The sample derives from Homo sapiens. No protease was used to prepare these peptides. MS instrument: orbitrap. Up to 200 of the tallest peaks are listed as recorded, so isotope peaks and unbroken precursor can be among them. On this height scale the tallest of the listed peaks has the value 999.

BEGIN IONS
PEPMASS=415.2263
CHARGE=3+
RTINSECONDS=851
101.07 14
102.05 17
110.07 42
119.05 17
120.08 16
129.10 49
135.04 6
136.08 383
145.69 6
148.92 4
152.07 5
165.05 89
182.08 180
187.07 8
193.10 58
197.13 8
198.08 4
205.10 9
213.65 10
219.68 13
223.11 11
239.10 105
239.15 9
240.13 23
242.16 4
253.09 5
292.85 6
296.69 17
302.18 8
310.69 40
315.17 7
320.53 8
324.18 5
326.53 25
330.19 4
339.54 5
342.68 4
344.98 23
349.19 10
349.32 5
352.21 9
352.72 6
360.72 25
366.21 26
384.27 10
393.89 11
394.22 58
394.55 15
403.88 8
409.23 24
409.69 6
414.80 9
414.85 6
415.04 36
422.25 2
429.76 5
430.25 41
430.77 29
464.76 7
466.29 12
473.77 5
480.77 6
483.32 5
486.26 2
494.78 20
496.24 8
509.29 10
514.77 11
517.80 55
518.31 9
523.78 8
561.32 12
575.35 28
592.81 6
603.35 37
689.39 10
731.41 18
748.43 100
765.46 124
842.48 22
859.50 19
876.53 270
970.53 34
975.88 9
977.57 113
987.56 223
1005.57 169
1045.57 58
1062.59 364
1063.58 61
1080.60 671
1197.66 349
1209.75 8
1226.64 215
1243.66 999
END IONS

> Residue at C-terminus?
Tyrosine (Y)

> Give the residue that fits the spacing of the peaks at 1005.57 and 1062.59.
The spacing of 57.02 matches glycine (G), whose residue mass is 57.02.

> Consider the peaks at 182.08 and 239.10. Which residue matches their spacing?
Taking the difference yields 57.02, in agreement with glycine (G), residue mass 57.02.

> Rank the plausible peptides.
RLRGHQKEGY (almost certain)

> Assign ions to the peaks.
ion	m/z
imm Q	101.07
imm E	102.05
imm H	110.07
imm Y	136.08
y1	182.08
EG internal	187.07
b3++	213.65
y2	239.10
b4++	242.16
b5-NH3++	302.18
b5++	310.69
b6-NH3++	366.21
HQK internal	394.22
precursor-H2O+++	409.23
y7++	409.69
b7-H2O++	429.76
b7-NH3++	430.25
b4-NH3	466.29
b4	483.32
b8-NH3++	494.78
y4	496.24
b5-NH3	603.35
b6-NH3	731.41
b6	748.43
b7-NH3	859.50
b7	876.53
a8	977.57
b8-H2O	987.56
b8	1005.57
b9-NH3	1045.57
b9	1062.59
precursor	1243.66

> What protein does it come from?
Histone-binding protein RBBP4 (RBBP4, Q09028), residues 172 to 181; it is shared, with other genes numbering 1.

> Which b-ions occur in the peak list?
b3, b4, b5, b6, b7, b8 and b9.